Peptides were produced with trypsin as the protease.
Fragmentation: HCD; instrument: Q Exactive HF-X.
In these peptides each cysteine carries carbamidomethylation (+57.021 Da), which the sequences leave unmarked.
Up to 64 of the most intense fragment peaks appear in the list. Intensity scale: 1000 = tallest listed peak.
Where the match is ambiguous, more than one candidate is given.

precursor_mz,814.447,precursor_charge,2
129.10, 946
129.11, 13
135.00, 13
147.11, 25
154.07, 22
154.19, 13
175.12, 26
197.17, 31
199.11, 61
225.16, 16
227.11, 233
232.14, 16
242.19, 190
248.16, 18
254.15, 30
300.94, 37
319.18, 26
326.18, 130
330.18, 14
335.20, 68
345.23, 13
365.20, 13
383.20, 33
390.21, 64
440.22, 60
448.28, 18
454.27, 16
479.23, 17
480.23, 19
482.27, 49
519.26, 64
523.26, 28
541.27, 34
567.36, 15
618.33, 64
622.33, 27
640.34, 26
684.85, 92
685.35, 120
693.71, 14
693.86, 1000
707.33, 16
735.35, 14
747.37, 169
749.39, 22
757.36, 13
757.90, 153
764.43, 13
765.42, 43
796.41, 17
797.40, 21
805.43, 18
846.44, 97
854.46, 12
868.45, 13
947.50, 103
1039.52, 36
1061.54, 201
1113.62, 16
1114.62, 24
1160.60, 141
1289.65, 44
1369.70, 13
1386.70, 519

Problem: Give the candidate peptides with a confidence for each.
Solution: IKPEVNTVEVEASGR, 0.99

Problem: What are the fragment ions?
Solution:
mz,ion
175.12,y1
232.14,y2
319.18,y3
390.21,y4
519.26,y5
618.33,y6
747.37,y7
846.44,y8
947.50,y9
1061.54,y10
1160.60,y11
1289.65,y12
1386.70,y13
693.86,y13++
757.90,y14++
242.19,b2
567.36,b5
684.85,y13-H2O++
685.35,y13-NH3++
749.39,y14-NH3++
225.16,b2-NH3
765.42,b7-NH3
199.11,internal PE-CO
227.11,internal PE
326.18,internal PEV
440.22,internal PEVN
454.27,internal KPEV
541.27,internal PEVNT
640.34,internal PEVNTV